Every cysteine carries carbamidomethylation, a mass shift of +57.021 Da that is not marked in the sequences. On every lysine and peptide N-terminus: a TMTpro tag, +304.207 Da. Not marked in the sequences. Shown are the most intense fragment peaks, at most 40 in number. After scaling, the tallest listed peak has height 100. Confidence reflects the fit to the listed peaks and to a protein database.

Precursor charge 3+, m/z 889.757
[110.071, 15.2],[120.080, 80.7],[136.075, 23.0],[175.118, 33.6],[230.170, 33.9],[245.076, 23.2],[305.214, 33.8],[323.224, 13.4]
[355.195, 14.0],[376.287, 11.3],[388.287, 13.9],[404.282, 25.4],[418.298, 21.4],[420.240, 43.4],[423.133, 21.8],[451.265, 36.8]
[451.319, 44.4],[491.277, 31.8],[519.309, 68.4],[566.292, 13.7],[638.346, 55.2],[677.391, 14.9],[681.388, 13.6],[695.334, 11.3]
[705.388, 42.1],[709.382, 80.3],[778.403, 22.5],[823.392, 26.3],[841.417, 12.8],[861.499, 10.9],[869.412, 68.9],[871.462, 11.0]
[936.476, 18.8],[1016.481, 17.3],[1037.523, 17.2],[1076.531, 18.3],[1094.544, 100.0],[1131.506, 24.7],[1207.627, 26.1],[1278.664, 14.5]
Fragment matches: y1 175.12, y3 451.27, y4 566.29, y5 695.33, y6 823.39, y7 936.48, y8 1037.52, y9 1094.54, y10 1207.63, y11 1278.66, b1 420.24, b2 491.28, b3 638.35, b4 709.38, b5 869.41, b6 1016.48, b7 1131.51, y9-H2O 1076.53, a4 681.39, a5 841.42, int. DE 245.08, int. CFD 423.13, immonium F 120.08, immonium Y 136.08, tag ion 305.21
Matches:
1. N[+0.9840]AFACFDEEAIGTIQEDYLR 99%
Monoisotopic mass: 2666.2495 Da | Matched intensity: 70% | Backbone bonds with an ion: 17 of 19 | Measured neutral mass: 2666.249 Da

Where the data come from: Organism of origin: Mus musculus. The sample: material: chondrocytes; extract: total protein (unenriched); fraction: 02. Digestion protease: trypsin. The instrument was Orbitrap Fusion Lumos.